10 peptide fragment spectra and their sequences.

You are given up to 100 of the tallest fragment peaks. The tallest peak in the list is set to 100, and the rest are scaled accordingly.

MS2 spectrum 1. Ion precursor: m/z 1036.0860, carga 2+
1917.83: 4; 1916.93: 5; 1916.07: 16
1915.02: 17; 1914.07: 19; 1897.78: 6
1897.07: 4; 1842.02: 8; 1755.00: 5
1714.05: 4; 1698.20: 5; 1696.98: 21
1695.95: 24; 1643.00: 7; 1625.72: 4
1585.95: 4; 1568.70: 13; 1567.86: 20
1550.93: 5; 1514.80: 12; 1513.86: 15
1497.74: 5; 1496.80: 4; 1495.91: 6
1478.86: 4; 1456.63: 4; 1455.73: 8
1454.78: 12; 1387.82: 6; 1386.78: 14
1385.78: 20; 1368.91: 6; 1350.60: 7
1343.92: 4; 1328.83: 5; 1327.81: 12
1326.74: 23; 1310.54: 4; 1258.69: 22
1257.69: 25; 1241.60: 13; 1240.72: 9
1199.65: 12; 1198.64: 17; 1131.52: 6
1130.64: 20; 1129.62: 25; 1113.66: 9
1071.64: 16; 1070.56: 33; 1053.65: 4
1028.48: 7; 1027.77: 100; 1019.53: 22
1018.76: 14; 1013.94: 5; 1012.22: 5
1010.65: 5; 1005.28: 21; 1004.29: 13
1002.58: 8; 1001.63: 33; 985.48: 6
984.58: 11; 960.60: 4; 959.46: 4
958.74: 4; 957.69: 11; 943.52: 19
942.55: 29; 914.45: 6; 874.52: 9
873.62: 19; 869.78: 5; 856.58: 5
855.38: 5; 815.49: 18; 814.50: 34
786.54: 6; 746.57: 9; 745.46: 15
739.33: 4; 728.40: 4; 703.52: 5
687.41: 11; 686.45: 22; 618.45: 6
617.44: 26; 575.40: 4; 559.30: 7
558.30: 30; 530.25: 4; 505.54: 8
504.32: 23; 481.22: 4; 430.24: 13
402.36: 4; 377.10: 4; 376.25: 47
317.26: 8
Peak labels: b1 at 317.26, y1 at 376.25, y1 isotope at 377.10, a2 at 402.36, b2 at 430.24, y2 at 504.32, b3 at 558.30, b3 isotope at 559.30, y3 at 617.44, y3 isotope at 618.45, b4 at 686.45, b4 isotope at 687.41, y4-NH3 at 728.40, y4 at 745.46, y4 isotope at 746.57, a5 at 786.54, b5 at 814.50, b5 isotope at 815.49, y5-NH3 at 856.58, y5 at 873.62, y5 isotope at 874.52, a6 at 914.45, b6 at 942.55, b6 isotope at 943.52, y6-NH3 at 984.58, y6-NH3 isotope at 985.48, y6 at 1001.63, y6 isotope at 1002.58, b7-NH3 at 1053.65, b7 at 1070.56, b7 isotope at 1071.64, y7 at 1129.62, y7 isotope at 1130.64, b8 at 1198.64, b8 isotope at 1199.65, y8-NH3 at 1240.72, y8 at 1257.69, y8 isotope at 1258.69, b9 at 1326.74, b9 isotope at 1327.81, y9 at 1385.78, y9 isotope at 1386.78, b10 at 1454.78, b10 isotope at 1455.73, y10-H2O at 1495.91, y10 at 1513.86, y10 isotope at 1514.80, b11-NH3 at 1550.93, b11 at 1567.86, b11 isotope at 1568.70, b12 at 1695.95, b12 isotope at 1696.98, y12 at 1755.00
Interpretation: [+229.1629]-SLQQQQQQQQLQK[+229.1629]
Reliability: 0.99

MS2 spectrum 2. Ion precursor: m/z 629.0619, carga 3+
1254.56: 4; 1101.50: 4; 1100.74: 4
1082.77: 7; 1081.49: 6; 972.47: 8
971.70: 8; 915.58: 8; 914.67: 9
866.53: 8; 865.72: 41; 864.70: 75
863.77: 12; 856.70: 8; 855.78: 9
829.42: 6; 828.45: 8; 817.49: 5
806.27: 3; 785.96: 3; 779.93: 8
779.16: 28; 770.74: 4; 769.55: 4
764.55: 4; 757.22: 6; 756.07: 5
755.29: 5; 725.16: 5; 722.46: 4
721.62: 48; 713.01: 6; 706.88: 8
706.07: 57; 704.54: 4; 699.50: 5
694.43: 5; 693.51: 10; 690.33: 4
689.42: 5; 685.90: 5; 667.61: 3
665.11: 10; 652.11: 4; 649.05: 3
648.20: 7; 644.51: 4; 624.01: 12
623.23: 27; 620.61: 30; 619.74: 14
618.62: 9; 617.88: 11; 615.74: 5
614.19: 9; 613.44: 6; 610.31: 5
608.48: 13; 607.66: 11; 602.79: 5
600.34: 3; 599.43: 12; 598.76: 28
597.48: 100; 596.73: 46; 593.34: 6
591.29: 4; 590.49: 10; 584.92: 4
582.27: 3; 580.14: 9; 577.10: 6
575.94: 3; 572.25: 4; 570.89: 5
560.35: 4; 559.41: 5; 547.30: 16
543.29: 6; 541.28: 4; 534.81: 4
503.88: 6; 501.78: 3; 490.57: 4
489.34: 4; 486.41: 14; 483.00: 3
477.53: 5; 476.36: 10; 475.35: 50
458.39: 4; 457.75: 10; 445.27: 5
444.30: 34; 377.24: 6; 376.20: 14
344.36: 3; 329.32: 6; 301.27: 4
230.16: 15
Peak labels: a1 at 301.27, b1 at 329.32, y1 at 376.20, b2 at 444.30, b2 isotope at 445.27, y6^2+ or b4^2+ at 457.75, y2 at 475.35, y2 isotope at 476.36, y7^2+ or b5^2+ at 486.41, y3 at 590.49, y3 isotope at 591.29, b7^2+ at 598.76, precursor-H2O^3+ at 623.23, y8^2+ at 665.11, y4 at 689.42, b9^2+ at 706.07, y9^2+ at 721.62, y10^2+ at 779.16, y5 at 817.49, b4 or y6 at 914.67, b5 or y7 at 971.70
Interpretation: [+229.1629]-VDLK[+229.1629]GPQVDVK[+229.1629]
Reliability: 0.98

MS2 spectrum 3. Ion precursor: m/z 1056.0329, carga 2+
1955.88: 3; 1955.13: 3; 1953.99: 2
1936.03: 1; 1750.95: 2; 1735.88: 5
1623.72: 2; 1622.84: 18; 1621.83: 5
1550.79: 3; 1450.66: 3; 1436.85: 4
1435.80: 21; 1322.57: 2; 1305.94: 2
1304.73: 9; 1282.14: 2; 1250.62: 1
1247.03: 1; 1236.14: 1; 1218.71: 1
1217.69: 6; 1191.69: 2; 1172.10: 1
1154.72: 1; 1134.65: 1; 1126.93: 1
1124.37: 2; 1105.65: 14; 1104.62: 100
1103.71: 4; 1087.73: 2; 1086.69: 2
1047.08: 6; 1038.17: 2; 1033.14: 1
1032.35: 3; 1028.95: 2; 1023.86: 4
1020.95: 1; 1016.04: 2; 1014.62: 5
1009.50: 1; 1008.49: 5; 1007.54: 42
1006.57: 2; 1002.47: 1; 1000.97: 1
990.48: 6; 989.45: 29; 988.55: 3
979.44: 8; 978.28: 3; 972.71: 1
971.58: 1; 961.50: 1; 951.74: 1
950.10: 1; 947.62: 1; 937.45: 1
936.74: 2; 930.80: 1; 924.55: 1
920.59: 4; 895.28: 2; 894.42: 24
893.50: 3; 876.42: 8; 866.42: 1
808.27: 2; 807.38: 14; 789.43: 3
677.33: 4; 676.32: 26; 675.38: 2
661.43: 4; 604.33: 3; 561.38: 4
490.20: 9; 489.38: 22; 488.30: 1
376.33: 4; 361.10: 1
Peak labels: y1 at 376.33, y2 at 489.38, b3 at 561.38, y3 at 604.33, y4 at 661.43, b4 at 676.32, b4 isotope at 677.33, b5 at 807.38, b5 isotope at 808.27, b6-H2O at 876.42, b6 at 894.42, b6 isotope at 895.28, y6 at 920.59, a7 at 979.44, b7-H2O at 989.45, y7 at 1007.54, y7 isotope at 1008.49, precursor-H2O^2+ at 1047.08, y8 at 1104.62, y8 isotope at 1105.65, b9 at 1191.69, y9 at 1217.69, y9 isotope at 1218.71, y10 at 1304.73, b10 at 1322.57, y11 at 1435.80, y11 isotope at 1436.85, b11 at 1450.66, y12 at 1550.79, y13 at 1621.83, b13 at 1622.84, b13 isotope at 1623.72, b14 at 1735.88
Interpretation: [+229.1629]-MEADMSIPSMQGDLK[+229.1629]
Reliability: 0.99

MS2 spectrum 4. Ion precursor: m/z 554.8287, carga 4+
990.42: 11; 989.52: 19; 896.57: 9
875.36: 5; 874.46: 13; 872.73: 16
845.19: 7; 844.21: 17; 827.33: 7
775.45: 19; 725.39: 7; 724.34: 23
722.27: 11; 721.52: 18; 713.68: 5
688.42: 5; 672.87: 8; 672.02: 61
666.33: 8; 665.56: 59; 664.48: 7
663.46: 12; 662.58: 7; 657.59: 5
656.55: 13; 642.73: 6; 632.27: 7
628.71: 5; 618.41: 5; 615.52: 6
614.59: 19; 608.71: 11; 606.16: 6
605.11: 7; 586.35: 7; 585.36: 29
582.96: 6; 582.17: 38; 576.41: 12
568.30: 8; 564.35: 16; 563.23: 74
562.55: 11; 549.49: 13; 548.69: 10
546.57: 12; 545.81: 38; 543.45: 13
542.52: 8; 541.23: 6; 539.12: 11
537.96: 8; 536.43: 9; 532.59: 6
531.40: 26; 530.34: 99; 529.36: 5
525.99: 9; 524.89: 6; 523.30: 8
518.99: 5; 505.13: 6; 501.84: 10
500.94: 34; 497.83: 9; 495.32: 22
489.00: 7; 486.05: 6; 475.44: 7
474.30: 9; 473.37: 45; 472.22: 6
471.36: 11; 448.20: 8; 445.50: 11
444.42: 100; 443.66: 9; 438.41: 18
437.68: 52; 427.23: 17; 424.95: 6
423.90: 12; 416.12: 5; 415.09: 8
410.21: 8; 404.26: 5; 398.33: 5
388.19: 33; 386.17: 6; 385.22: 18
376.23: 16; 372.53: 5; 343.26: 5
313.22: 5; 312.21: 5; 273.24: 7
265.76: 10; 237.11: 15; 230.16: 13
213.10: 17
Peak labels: y3^2+ at 265.76, y1 at 376.23, a2 or b5^2+ at 388.19, b2-H2O at 398.33, y4^2+ at 444.42, y2 at 473.37, y2 isotope at 474.30, b7^2+ at 495.32, y5^2+ at 500.94, y3 at 530.34, y3 isotope at 531.40, b3 at 563.23, b3 isotope at 564.35, y7^2+ at 614.59, b10-H2O^2+ at 656.55, b10^2+ at 665.56, y8^2+ at 672.02, y9^2+ at 721.52, b5 at 775.45, b11^2+ at 844.21, b12^2+ at 872.73, b6 at 874.46, b6 isotope at 875.36, b7 at 989.52, b7 isotope at 990.42
Interpretation: [+229.1629]-VSM[+15.9949]PDVDLNLK[+229.1629]GPK[+229.1629]
Reliability: 0.99

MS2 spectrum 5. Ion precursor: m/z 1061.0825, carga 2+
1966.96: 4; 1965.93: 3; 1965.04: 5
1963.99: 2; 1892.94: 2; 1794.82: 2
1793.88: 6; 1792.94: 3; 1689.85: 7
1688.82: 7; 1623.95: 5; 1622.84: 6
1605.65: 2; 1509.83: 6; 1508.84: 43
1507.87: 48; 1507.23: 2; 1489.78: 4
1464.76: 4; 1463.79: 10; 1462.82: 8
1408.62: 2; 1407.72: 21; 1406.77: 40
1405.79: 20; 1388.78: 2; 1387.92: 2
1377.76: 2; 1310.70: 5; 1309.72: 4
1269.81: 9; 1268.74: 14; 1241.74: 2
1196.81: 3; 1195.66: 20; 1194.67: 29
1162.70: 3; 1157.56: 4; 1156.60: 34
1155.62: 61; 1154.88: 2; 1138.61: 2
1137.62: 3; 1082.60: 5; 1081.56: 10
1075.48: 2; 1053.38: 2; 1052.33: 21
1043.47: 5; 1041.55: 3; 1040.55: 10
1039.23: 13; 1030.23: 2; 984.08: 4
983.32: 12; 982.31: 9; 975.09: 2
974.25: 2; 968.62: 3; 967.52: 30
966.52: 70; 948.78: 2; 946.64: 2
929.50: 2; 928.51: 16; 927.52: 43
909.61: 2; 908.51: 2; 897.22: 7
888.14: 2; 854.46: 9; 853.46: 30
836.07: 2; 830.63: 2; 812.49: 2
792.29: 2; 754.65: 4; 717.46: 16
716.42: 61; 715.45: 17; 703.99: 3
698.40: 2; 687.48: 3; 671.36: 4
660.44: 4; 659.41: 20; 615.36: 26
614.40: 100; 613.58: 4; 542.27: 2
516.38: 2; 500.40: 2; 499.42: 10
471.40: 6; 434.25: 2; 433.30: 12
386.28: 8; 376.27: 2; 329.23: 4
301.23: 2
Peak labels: a1 at 301.23, b1 at 329.23, y1 at 376.27, b2 at 386.28, y2 at 433.30, y2 isotope at 434.25, a3 at 471.40, b3 at 499.42, b3 isotope at 500.40, b4 at 614.40, b4 isotope at 615.36, y4 at 659.41, y4 isotope at 660.44, a5 at 687.48, b5 at 715.45, y5 at 716.42, y5 isotope at 717.46, y12^2+ at 754.65, b6 at 812.49, y6 at 853.46, y6 isotope at 854.46, y15^2+ at 897.22, b7-H2O at 909.61, b7 at 927.52, b7 isotope at 928.51, y7 at 966.52, y7 isotope at 967.52, b8 at 1040.55, b8 isotope at 1041.55, precursor-H2O^2+ at 1052.33, y8 at 1081.56, y8 isotope at 1082.60, b9-H2O at 1137.62, b9 at 1155.62, b9 isotope at 1156.60, y9 at 1194.67, y9 isotope at 1195.66, b10 at 1268.74, b10 isotope at 1269.81, y10 at 1309.72, a11 at 1377.76, y11-H2O at 1388.78, b11 at 1405.79, y11 at 1406.77, y11 isotope at 1407.72, b12 at 1462.82, y12-H2O at 1489.78, y12 at 1507.87, y12 isotope at 1508.84, y13 at 1622.84, y13 isotope at 1623.95, b14 at 1688.82, b14 isotope at 1689.85, y15 at 1792.94
Interpretation: [+229.1629]-VGIDTPDIDIHGPEGK[+229.1629]
Reliability: 0.99

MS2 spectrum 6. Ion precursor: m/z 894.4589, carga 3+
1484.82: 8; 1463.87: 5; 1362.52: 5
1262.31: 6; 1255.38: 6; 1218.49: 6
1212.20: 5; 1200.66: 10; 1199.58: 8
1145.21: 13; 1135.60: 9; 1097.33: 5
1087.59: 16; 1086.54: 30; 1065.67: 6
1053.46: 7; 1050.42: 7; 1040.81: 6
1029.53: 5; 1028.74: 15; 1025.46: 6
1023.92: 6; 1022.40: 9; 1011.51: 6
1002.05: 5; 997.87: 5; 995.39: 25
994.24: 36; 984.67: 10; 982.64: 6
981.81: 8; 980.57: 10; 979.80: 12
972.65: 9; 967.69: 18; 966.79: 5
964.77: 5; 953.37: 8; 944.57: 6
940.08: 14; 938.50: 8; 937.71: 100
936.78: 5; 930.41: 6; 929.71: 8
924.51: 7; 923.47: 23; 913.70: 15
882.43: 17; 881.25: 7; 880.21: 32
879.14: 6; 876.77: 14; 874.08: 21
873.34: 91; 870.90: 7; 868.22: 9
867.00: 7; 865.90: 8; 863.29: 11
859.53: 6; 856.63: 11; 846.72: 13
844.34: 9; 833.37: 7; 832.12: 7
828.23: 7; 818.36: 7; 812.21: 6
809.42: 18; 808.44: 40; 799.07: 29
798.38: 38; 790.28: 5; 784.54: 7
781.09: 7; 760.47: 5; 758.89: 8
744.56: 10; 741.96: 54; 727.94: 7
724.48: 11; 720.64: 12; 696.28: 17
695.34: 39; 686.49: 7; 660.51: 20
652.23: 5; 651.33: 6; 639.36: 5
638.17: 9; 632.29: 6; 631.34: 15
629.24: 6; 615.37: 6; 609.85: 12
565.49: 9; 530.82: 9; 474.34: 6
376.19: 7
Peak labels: b7^2+ at 530.82, b9^2+ at 609.85, b10^2+ at 660.51, y5 at 695.34, y5 isotope at 696.28, b11^2+ at 741.96, b12^2+ at 798.38, y6 at 808.44, y6 isotope at 809.42, y14^2+ at 868.22, b13^2+ at 880.21, y7 at 923.47, y7 isotope at 924.51, b14^2+ at 937.71, b15^2+ at 994.24, y8 at 1086.54, y8 isotope at 1087.59, y9 at 1199.58, b9-H2O at 1200.66, y11 at 1463.87
Interpretation: [+229.1629]-RFQAQSLGTTYIYDIPEM[+15.9949]FR
Reliability: 0.90

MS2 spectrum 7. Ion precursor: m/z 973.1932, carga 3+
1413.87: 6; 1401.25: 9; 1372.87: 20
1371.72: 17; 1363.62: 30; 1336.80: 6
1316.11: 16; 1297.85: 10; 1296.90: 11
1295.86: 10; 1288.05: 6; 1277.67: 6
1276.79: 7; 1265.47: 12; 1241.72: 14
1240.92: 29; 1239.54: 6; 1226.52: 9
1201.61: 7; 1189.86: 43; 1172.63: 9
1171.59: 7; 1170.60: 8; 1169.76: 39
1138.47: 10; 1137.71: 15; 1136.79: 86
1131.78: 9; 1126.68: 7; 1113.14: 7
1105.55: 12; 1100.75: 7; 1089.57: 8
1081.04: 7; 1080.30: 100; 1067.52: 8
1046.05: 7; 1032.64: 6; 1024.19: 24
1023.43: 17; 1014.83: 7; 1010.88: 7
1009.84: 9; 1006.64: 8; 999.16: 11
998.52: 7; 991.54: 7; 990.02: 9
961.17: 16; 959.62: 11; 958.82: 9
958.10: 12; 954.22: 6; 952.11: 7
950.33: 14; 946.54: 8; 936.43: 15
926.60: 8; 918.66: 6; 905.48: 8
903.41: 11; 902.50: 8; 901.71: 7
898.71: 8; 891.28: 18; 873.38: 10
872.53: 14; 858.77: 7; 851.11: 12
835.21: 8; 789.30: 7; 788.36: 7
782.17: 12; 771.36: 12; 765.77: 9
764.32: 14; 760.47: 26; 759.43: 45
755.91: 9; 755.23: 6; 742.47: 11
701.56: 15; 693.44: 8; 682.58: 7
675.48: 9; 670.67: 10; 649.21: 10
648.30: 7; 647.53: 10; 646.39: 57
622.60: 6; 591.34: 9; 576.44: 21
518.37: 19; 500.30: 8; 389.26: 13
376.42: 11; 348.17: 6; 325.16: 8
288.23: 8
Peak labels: y2 at 288.23, y3 at 389.26, y4-H2O at 500.30, y4 at 518.37, y5 at 646.39, y5 isotope at 647.53, b4 at 682.58, y6-NH3 at 742.47, y6 at 759.43, y6 isotope at 760.47, y7 at 872.53, b6 at 926.60, y17-H2O^2+ at 952.11, b16-H2O^2+ at 958.10, y17^2+ at 961.17, b18^2+ at 1080.30, y9 at 1100.75, b19^2+ at 1136.79, b9 at 1169.76, b9 isotope at 1170.60, y10 at 1201.61, b10 at 1240.92, b10 isotope at 1241.72, b21^2+ at 1265.47, b11 at 1371.72
Interpretation: [+229.1629]-ILILDEATAAMDTETDLLIQETIR
Reliability: 0.99

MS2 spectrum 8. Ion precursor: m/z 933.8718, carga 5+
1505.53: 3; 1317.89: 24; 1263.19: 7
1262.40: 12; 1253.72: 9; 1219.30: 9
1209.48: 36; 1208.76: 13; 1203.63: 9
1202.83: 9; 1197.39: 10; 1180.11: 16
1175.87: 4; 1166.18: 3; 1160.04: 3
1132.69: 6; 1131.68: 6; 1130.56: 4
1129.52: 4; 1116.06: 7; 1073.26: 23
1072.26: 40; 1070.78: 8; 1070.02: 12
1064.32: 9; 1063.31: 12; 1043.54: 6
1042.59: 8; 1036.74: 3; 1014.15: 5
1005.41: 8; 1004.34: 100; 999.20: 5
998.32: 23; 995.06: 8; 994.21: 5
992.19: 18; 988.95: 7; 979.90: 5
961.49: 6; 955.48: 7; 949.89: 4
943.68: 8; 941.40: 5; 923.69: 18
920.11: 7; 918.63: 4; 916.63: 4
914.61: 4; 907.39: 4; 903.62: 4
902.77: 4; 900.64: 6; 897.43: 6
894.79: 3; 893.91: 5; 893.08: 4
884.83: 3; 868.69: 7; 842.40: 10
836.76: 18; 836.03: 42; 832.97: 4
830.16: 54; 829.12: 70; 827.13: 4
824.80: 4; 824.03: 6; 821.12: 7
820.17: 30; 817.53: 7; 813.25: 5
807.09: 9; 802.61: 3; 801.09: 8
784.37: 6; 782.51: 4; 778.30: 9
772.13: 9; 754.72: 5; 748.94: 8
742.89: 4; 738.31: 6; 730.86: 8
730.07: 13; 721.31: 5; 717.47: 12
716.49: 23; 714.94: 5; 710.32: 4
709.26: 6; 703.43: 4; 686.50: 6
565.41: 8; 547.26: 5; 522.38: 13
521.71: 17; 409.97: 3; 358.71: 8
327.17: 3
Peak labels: y4^2+ at 358.71, y7^2+ at 521.71, y4 at 716.49, y4 isotope at 717.47, y11^2+ at 730.07, y5 at 817.53, y13^2+ at 829.12, b6 at 918.63, b15^2+ at 943.68, y7 at 1042.59, y7 isotope at 1043.54, b29^3+ at 1070.02, y18^2+ at 1072.26, y8 at 1129.52, y21^2+ at 1202.83, b33^3+ at 1208.76, b21-H2O^2+ at 1209.48, b22^2+ at 1262.40
Interpretation: [+229.1629]-IHLLPDLLQQSHSSSTSSTSSSPSSSQPTPTMSPQTPQDK[+229.1629]
Reliability: 0.90

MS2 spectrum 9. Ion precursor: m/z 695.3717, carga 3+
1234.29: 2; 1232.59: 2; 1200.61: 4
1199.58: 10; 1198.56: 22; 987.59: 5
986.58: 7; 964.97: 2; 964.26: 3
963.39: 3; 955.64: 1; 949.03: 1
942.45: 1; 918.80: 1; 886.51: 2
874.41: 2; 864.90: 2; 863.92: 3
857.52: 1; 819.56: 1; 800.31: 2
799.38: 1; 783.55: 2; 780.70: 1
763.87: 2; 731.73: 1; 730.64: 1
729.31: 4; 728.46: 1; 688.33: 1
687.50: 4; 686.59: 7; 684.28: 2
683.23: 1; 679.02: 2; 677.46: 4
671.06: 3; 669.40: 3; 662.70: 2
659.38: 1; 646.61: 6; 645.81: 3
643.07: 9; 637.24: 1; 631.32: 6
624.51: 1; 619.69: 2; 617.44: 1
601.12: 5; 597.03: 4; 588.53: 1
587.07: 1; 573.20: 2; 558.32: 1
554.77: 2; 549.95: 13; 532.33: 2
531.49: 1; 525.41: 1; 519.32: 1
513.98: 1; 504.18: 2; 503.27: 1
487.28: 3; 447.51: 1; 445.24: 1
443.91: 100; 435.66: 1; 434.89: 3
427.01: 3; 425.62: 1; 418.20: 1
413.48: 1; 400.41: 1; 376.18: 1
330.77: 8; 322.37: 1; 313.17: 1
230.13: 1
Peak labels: y3^2+ at 330.77, y5^2+ at 443.91, b2 at 487.28, y7^2+ at 549.95, y9^2+ at 643.07, b4-H2O at 669.40, b5-NH3 at 783.55, y13^2+ at 863.92, y5 at 886.51, b7 at 986.58, b7 isotope at 987.59, b9 at 1198.56, b9 isotope at 1199.58
Interpretation: [+229.1629]-QEAELGEPDPEQK[+229.1629]R
Reliability: 0.99

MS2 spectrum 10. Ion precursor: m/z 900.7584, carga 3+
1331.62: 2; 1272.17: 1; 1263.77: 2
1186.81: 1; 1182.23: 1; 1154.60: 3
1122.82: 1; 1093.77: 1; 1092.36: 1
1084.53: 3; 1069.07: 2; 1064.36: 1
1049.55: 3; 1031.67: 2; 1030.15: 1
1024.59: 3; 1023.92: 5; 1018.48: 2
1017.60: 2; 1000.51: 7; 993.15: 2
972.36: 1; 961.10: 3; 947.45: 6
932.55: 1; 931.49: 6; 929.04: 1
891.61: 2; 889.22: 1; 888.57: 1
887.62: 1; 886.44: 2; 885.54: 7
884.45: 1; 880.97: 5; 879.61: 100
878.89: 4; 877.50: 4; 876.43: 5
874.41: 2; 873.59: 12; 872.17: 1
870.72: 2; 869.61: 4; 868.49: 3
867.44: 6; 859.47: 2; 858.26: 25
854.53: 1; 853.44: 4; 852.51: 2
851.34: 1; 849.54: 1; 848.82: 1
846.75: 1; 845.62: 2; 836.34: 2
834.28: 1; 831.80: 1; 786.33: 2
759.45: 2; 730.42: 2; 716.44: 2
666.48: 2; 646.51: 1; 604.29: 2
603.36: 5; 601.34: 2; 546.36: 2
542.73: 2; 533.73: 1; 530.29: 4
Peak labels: y6 at 603.36, y6 isotope at 604.29, y7 at 716.44, y8 at 876.43, y16^2+ at 885.54, b7 at 931.49, b7 isotope at 932.55, y9 at 947.45, b17^2+ at 1049.55, y10 at 1084.53
Interpretation: [+229.1629]-VVM[+15.9949]ALGDYM[+15.9949]GASC[+57.0215]HAC[+57.0215]IGGTNVR
Reliability: 0.99

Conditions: Origin (species): Homo sapiens. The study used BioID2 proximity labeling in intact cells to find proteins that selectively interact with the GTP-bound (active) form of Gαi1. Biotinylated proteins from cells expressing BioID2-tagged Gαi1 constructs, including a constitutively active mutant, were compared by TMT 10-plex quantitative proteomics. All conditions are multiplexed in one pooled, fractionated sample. The digest was prepared with trypsin. Setup: Orbitrap Fusion, CID. Expect fragment mass errors of up to 0.5 m/z.